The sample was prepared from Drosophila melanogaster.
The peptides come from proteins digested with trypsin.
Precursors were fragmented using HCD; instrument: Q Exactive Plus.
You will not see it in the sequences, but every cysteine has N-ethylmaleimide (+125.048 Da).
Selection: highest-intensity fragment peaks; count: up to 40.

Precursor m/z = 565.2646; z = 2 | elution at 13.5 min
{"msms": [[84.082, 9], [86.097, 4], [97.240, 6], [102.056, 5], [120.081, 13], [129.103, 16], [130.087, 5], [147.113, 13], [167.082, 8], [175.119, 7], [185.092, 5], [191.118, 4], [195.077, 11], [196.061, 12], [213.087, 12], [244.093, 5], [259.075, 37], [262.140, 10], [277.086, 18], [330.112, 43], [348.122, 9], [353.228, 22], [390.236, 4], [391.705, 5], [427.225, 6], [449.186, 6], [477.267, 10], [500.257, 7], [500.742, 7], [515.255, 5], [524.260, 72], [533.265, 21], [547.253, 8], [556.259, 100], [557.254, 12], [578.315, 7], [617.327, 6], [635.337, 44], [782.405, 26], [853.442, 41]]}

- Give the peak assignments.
  y1 +K: 147.113
y2 +D: 262.140
y3 +K: 390.236
y4 +S: 477.267
y5 +T: 578.315
y6 +G: 635.337
y7 +F: 782.405
y7^2: 391.705
y8 +A: 853.442
y8^2: 427.225
y9^2 +M[Oxidation]: 500.742
b2 +EM[Oxidation]: 277.086
b3 +A: 348.122
y1-18: 129.103
y1-17: 130.087
y6-18: 617.327
b2-64: 213.087
b2-18: 259.075
b3-18: 330.112
a1: 102.056
parent-64^2: 533.265
parent-18^2: 556.259
immonium K-17: 84.082
immonium F: 120.081

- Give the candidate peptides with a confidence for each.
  {"EM[Oxidation]AFGTSKDK": "near certain"}

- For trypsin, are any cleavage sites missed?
  1 in total, after K8.

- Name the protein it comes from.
  T-complex protein 1 subunit epsilon (CCT5, Q7KKI0), residues 362 to 371 (other genes whose proteins hold it: 1).